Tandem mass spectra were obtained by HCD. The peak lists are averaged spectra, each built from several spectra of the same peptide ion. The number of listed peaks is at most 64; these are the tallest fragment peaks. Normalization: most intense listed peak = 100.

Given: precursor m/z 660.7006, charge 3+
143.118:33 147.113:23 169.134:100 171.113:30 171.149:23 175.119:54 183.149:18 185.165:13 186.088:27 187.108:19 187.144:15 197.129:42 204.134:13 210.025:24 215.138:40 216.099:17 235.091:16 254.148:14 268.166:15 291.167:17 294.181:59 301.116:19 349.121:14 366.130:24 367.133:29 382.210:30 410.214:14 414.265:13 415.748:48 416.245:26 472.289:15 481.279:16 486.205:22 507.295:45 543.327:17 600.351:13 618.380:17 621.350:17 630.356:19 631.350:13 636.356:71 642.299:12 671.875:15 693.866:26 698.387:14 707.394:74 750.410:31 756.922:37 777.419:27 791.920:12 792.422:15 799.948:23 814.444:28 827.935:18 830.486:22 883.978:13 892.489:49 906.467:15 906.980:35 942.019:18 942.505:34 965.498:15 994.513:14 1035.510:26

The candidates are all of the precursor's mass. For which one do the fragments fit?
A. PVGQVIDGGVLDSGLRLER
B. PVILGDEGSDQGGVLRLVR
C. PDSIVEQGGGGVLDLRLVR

The answer is A.

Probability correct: 0.99
Annotation:
mz,ion
169.134,a2
175.119,y1
197.129,b2
254.148,b3
382.210,b4
415.748,y7^2+
416.245,y7^2+ M+1
481.279,b5
636.356,y12^2+
693.866,y13^2+
750.410,y14^2+
799.948,y15^2+
830.486,y7
883.978,y17-17^2+
892.489,y17^2+
942.019,y18^2+
942.505,y18^2+ M+1